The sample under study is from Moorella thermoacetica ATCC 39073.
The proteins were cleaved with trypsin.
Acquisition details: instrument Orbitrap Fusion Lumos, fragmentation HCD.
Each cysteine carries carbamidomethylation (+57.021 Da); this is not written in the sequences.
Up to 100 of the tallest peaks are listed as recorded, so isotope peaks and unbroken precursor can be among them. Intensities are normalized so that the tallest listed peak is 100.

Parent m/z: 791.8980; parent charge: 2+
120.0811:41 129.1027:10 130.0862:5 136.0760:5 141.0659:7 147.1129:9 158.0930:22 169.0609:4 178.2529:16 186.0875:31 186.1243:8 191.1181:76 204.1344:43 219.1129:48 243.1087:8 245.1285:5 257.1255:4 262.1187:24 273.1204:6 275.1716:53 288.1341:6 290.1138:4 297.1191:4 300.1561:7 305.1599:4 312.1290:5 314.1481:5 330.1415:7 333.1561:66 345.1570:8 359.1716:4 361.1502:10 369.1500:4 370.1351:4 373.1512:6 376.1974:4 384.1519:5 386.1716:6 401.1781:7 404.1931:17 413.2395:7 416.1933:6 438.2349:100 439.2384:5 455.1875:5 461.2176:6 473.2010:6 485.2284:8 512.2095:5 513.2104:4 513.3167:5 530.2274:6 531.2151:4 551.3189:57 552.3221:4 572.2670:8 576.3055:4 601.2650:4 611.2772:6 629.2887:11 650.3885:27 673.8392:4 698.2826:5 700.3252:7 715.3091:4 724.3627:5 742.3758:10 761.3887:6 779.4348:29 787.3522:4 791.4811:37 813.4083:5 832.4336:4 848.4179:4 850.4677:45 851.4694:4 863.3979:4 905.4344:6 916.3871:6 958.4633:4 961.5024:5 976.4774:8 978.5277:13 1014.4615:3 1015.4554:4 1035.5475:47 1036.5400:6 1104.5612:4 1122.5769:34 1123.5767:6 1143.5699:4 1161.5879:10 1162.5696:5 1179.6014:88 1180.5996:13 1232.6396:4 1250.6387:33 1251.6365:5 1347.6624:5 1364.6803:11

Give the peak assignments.
147.11: y1, 204.13: y2, 275.17: y3, 438.23: y4, 551.32: y5, 650.39: y6, 779.43: y7, 850.47: y8, 978.53: y9, 1035.55: y10, 1122.58: y11, 1179.60: y12, 1250.64: y13, 1364.68: y14, 219.11: b2, 333.16: b3, 404.19: b4, 461.22: b5, 129.10: y1-H2O, 130.09: y1-NH3, 186.12: y2-H2O, 961.50: y9-NH3, 1104.56: y11-H2O, 1161.59: y12-H2O, 1162.57: y12-NH3, 1347.66: y14-NH3, 673.84: y14-H2O^2, 531.22: b6-NH3, 916.39: b10-NH3, 1014.46: b11-H2O, 1015.46: b11-NH3, 191.12: a2, 305.16: a3, 376.20: a4, 158.09: internal NA-CO, 186.09: internal NA, 243.11: internal NAG, 257.13: internal GQA, 262.12: internal FN, 273.12: internal SGQ, 300.16: internal AEV, 330.14: internal NAGS, 413.24: internal AEVI, 120.08: imm(F), 136.08: imm(Y), 439.24: y4+i, 552.32: y5+i, 851.47: y8+i, 1123.58: y11+i, 1180.60: y12+i, 1251.64: y13+i

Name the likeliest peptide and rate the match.
AFNAGSGQAEVIYAGK
Confidence: confident, 99%
Close rivals: none in contention

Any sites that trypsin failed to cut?
The peptide contains none.

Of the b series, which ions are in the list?
b2, b3, b4 and b5.